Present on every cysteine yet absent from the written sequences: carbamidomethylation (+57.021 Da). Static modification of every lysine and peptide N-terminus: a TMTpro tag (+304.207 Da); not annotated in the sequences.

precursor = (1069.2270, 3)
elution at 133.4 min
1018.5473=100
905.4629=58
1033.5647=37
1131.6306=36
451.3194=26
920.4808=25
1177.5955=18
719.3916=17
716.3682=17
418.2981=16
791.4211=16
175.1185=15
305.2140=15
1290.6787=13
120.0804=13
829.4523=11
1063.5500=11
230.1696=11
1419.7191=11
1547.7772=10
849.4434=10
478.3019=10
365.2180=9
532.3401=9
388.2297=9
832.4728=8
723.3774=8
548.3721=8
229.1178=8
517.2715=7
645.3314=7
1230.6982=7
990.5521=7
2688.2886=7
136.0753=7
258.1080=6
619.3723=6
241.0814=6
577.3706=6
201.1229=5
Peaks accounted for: imm. F at 120.08, y1 at 175.12, internal VE-CO at 201.12, internal VE at 229.12, internal QE at 258.11, intact tag at 305.21, y3 at 388.23, b1 at 418.30, y4 at 517.27, b2 at 532.34, b3 at 619.37, y5 at 645.33, y6 at 716.37, b5 at 791.42, y7 at 829.45, b6 at 905.46, a7 at 990.55, b7 at 1018.55, y9 at 1063.55, b8 at 1131.63, y10 at 1177.60, b9 at 1230.70, y11 at 1290.68, y12 at 1419.72, y13 at 1547.78
Proposed peptide: LNSGDNLIVEEAVQELNSFLAQENVR - 99%
Formula: C132[13C]7H226N36[15N]2O48; Theoretical neutral mass: 3204.6587 Da; Precursor mass error: +0.1 ppm; Share of listed intensity explained: 69%; Taxon: Mus musculus; Measured neutral mass: 3204.659 Da

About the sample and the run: The sample is from Mus musculus. Experimental condition: material: chondrocytes; extract: total protein (unenriched); fraction: 03. Digestion was done with trypsin. Acquisition instrument: Orbitrap Fusion Lumos.